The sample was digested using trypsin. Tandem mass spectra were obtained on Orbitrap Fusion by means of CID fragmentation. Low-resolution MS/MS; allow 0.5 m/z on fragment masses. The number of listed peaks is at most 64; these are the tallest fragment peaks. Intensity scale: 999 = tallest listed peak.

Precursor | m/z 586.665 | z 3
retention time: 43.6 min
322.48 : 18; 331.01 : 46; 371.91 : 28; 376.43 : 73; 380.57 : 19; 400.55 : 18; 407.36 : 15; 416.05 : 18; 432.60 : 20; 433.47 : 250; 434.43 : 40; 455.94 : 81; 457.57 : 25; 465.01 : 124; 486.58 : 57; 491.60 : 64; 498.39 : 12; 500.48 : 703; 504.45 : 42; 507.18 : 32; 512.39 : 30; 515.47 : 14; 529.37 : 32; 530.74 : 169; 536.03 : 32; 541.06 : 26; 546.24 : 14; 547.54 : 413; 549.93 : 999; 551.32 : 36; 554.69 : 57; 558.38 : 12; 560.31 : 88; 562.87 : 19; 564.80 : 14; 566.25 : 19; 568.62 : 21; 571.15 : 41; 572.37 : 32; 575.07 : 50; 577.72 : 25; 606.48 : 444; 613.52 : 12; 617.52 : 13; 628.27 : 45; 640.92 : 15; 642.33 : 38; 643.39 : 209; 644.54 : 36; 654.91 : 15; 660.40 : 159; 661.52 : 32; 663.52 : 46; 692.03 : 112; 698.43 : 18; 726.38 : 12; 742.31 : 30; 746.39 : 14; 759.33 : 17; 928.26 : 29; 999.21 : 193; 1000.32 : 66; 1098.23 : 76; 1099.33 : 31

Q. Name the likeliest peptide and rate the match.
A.
1. [TMT6plex]-QQPDTEAVLNGK[TMT6plex], probability 99%

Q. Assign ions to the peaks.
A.
- 549.93: b8^2
- 500.48: b7^2
- 606.48: b9^2
- 547.54: y3
- 433.47: y2
- 643.39: y4-NH3
- 530.74: y8^2
- 660.40: y4
- 465.01: b6^2
- 692.03: b11^2 or y11-H2O^2
- 455.94: b6-H2O^2
- 376.43: y1
- 486.58: b2
- 331.01: y4^2
- 663.52: b10^2
- 434.43: y2 iso1
- 644.54: y4-NH3 iso1
- 529.37: y3-H2O
- 661.52: y4 iso1

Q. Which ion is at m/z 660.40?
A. m/z 660.40 is y4: the last 4 residues (LNGK), charge 1+.

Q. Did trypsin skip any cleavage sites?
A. There are none.